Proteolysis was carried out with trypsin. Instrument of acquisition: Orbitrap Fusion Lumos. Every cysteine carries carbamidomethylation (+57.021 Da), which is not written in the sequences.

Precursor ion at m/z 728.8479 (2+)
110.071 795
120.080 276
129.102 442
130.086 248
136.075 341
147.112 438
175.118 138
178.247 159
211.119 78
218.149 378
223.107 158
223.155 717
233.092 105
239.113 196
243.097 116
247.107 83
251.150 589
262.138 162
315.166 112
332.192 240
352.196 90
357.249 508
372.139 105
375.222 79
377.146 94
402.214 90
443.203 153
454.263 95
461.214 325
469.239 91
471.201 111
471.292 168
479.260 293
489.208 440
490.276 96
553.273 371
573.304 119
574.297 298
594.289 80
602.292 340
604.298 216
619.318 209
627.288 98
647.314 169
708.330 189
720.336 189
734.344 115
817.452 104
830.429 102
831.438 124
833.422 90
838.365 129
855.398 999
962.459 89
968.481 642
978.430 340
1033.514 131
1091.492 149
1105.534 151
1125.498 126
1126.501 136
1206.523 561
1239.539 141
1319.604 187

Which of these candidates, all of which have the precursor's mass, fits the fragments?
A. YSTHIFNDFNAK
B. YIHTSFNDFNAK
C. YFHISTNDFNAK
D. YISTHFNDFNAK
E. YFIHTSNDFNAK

A

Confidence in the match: 99%
Peak annotations: imm. H 110.071 | imm. F 120.080 | y1-H2O 129.102 | y1-NH3 130.086 | imm. Y 136.075 | y1 147.112 | int. TH-CO 211.119 | y2 218.149 | a2 223.107 | int. HI-CO 223.155 | b2-H2O 233.092 | int. TH 239.113 | int. HI 251.150 | y3-NH3 315.166 | y3 332.192 | int. THI 352.196 | int. FND 377.146 | a4 461.214 | b4-H2O 471.201 | y4 479.260 | b4 489.208 | y9++ 553.273 | a5 574.297 | y5 594.289 | b5 602.292 | y11++ 647.314 | y6 708.330 | prec-NH3++ 720.336 | y7-NH3 838.365 | y7 855.398 | y8 968.481 | b8 978.430 | y9 1105.534 | b9 1125.498 | b9 isotope 1126.501 | b10 1239.539